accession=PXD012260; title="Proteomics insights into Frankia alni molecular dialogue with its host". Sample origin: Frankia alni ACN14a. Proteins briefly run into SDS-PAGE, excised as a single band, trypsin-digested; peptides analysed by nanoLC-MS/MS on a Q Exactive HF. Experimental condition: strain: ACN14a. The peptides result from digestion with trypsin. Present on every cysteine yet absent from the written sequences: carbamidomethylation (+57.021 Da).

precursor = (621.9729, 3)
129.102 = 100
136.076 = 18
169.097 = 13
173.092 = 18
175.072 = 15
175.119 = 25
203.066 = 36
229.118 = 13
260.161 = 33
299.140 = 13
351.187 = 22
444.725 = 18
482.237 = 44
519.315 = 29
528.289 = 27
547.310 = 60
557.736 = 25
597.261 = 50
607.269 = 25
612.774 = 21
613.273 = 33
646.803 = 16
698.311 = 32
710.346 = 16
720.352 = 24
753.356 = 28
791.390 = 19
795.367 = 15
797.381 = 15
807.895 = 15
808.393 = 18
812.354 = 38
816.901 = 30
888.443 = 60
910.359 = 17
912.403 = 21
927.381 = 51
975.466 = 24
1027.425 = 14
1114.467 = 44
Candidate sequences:
1. RGHPVPDSEPAISDETR selected as M+1, high
Elemental formula: C77H123N25O29
Calculated mass: 1861.8919 Da
Share of listed intensity explained: 27%
Measured neutral mass: 1862.897 Da (M+1 peak)
Fragment assignments: y1 175.119; b3 351.187; y8²⁺ 444.725; a5 519.315; b5 547.310; y5 607.269; y6 720.352; y7 791.390; y8 888.443; b9 975.466